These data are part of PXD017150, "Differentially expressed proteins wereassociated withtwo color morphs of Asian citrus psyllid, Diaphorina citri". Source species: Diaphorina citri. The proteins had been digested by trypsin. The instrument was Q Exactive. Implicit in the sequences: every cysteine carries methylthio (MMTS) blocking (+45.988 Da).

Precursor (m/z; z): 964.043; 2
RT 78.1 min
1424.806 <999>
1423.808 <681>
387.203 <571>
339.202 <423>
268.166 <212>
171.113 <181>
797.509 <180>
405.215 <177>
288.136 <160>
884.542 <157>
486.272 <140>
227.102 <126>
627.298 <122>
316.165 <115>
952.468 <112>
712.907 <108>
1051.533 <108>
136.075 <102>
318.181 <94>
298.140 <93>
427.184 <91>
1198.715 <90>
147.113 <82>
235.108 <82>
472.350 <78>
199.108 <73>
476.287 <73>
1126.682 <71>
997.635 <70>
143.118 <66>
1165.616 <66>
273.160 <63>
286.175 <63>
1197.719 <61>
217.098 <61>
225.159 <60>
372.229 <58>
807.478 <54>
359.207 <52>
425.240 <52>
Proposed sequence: VAFSVPEAELSPIDVLIK
Assignment confidence: 99%
Next best: -
Modified residues: none; Chemical formula: C90H147N19O27; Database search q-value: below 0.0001; Observed mass: 1926.071 Da
Identified fragments: 143.118 -> a2, 147.113 -> y1, 171.113 -> b2, 199.108 -> internal PE-CO, 217.098 -> internal FS-H2O, 227.102 -> internal PE, 235.108 -> internal FS, 298.140 -> internal PEA, 318.181 -> b3, 387.203 -> b4-H2O, 405.215 -> b4, 425.240 -> internal PIDV, 427.184 -> internal PEAE, 472.350 -> y4, 486.272 -> b5-H2O, 627.298 -> internal PEAELS, 797.509 -> y7, 884.542 -> y8, 997.635 -> y9, 1126.682 -> y10, 1197.719 -> y11, 1423.808 -> y13, 1424.806 -> y13 M+1